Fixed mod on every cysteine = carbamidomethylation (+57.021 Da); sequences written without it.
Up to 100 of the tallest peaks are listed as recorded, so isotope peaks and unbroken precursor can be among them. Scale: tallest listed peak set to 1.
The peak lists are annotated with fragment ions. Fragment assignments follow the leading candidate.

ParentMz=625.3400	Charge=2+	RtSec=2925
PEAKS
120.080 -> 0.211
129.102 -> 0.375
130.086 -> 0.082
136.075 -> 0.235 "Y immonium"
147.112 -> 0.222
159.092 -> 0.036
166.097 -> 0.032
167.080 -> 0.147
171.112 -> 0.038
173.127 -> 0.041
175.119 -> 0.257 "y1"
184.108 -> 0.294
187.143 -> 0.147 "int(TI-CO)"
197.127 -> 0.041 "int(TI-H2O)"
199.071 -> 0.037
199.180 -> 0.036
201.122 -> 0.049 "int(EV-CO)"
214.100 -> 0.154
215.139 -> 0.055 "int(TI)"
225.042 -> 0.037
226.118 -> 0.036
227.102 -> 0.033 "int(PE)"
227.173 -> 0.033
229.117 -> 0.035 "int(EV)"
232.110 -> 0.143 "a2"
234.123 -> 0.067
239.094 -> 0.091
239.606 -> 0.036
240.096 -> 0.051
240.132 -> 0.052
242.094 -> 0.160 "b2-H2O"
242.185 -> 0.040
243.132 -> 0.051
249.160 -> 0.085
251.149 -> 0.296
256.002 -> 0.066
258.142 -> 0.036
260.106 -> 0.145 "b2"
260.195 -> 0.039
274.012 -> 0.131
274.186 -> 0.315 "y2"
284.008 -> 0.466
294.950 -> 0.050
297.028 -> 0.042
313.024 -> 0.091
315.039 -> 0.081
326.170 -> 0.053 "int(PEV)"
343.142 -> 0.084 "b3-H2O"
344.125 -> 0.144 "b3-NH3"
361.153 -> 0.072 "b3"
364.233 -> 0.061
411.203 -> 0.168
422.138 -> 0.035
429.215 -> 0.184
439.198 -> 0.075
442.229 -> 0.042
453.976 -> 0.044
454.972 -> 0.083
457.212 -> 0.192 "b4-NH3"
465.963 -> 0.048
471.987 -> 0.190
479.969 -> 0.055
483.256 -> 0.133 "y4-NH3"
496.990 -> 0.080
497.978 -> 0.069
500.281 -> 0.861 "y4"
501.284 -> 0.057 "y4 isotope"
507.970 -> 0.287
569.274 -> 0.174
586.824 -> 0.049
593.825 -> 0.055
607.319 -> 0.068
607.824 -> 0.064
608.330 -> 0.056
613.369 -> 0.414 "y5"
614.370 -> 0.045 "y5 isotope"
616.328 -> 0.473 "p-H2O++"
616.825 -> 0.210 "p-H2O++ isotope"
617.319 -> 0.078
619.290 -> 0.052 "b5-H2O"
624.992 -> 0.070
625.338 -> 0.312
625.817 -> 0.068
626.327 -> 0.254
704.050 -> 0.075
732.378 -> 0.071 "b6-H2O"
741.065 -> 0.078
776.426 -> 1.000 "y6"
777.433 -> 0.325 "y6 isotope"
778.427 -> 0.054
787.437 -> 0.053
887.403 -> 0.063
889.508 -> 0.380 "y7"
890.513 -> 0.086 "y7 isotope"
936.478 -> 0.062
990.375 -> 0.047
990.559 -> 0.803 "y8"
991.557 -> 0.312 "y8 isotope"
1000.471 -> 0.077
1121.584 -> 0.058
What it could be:
1. QMTIYLPEVR - very likely
Mods: none
Chemical formula: C56H92N14O16S
Theoretical neutral mass: 1248.6536 Da
Bonds covered: 7 of 9
Protein's organism: Homo sapiens
Residues the ladder does not order: Q1-M2, P7-E8

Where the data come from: Organism of origin: Homo sapiens. The digestion used trypsin. Method used for fragmentation: HCD.